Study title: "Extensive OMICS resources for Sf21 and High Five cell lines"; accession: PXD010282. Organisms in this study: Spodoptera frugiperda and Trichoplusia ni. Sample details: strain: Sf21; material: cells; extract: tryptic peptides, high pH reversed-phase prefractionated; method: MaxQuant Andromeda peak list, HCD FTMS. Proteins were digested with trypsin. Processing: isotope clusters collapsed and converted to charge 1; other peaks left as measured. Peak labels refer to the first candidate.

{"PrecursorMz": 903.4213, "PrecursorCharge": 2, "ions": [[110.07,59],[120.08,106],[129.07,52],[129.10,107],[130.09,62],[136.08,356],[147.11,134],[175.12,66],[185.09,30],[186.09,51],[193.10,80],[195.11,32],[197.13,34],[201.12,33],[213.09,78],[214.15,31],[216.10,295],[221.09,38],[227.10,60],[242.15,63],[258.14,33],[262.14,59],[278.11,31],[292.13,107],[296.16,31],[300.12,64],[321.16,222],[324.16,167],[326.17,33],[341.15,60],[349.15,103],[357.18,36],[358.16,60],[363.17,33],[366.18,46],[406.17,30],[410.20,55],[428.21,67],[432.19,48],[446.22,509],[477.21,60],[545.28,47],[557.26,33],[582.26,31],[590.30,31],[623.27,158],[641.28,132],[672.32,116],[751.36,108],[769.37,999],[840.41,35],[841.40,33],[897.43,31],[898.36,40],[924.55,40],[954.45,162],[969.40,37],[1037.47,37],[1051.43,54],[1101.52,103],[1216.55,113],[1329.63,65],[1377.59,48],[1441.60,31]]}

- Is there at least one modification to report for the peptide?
  Nope.

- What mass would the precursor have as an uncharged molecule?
  The value is 1804.828 Da, the product of (m/z − 1.00728) and 2.

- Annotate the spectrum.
  147.11: y1, 262.14: y2, 446.22: y4, 672.32: y6, 769.37: y7, 840.41: y8, 897.43: y9, 954.45: y10, 1101.52: y11, 1216.55: y12, 1329.63: y13, 129.07: b2, 186.09: b3, 477.21: b5, 590.30: b6, 1037.47: b11, 129.10: y1-H2O, 130.09: y1-NH3, 428.21: y4-H2O, 557.26: y5-H2O, 751.36: y7-H2O, 185.09: internal-PS, 193.10: internal-GY-CO, 195.11: internal-PP, 214.15: internal-QL-CO, 221.09: internal-GY, 227.10: internal-PE, 242.15: internal-QL, 278.11: internal-GGY, 292.13: internal-YQ, 324.16: internal-PPE, 357.18: internal-QLD, 406.17: internal-GGYQ, 623.27: internal-PPEPSD, 120.08: immonium F, 136.08: immonium Y

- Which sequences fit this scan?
  AGGYQLDFGGAPPEPSDK
Assignment confidence: very high, 99%
Alternative assignments: none in contention

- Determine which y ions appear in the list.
  y1, y2, y4, y6, y7, y8, y9, y10, y11, y12 and y13.